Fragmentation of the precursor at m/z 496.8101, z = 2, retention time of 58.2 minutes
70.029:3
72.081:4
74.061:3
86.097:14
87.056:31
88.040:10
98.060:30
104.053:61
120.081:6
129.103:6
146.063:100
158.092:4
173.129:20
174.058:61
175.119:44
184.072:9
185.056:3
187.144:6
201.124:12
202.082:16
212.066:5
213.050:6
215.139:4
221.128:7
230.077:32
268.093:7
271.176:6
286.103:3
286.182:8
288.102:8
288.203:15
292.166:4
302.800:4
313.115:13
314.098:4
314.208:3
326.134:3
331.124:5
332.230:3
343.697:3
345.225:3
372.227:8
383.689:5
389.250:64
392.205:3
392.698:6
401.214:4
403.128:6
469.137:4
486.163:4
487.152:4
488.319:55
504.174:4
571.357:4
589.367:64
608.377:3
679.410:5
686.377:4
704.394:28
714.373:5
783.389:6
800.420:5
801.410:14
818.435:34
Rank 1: unassigned

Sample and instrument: organism=Mus musculus. Conditions of this sample: strain: NRAS-mutated mouse melanoma cells; material: cultured melanoma cells; medium: HAM F-12 with 10% fetal bovine serum; extract: anti-ARAF immunoprecipitation, on-bead tryptic digest. The digesting enzyme was trypsin. MS/MS on Q Exactive HF-X, fragmentation by HCD.